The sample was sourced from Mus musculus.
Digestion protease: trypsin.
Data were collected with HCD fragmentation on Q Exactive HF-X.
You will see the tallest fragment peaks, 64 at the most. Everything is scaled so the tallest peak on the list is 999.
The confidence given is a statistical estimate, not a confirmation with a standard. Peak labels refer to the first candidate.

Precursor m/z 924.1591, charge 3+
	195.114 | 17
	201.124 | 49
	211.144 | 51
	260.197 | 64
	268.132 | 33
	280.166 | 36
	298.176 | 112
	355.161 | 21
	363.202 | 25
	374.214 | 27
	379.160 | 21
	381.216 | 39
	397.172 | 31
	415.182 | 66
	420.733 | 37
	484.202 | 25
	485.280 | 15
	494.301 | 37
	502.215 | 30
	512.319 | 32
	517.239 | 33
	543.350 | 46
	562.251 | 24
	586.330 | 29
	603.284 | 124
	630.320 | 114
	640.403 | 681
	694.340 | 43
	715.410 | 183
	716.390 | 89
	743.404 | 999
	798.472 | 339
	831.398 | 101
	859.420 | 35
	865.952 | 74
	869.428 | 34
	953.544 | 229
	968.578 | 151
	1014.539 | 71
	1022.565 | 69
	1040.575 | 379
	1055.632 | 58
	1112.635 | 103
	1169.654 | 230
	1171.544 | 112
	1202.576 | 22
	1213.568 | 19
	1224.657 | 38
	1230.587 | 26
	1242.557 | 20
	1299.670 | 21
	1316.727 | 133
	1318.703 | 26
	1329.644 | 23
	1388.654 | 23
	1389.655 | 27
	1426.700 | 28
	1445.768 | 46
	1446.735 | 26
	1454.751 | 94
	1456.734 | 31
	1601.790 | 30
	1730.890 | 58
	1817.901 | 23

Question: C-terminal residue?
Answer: Lysine, K.

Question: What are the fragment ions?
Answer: 260.197 is y2 | 543.350 is y5 | 640.403 is y6 | 798.472 is y8 | 968.578 is y10 | 1112.635 is y12 | 1169.654 is y13 | 1316.727 is y14 | 1445.768 is y15 | 1730.890 is y18 | 865.952 is y18^2 | 1014.539 is y21^2 | 517.239 is b5 | 630.320 is b6 | 743.404 is b7 | 420.733 is b8^2 | 953.544 is b9 | 1040.575 is b10 | 1224.657 is b12 | 1454.751 is b14 | 363.202 is b7-H2O^2 | 1022.565 is b10-H2O | 715.410 is a7 | 195.114 is internal PP | 201.124 is internal IS | 211.144 is internal IP | 280.166 is internal PIS-H2O | 298.176 is internal PIS | 381.216 is internal PPSV | 415.182 is internal PSTE | 494.301 is internal PPSVL | 562.251 is internal PSTEF

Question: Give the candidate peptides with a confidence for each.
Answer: SSRGELIPISPSTEFGGSGIGTPPSVLK
Confidence in the match: 0.99

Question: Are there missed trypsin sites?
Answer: The count is 1, after R3.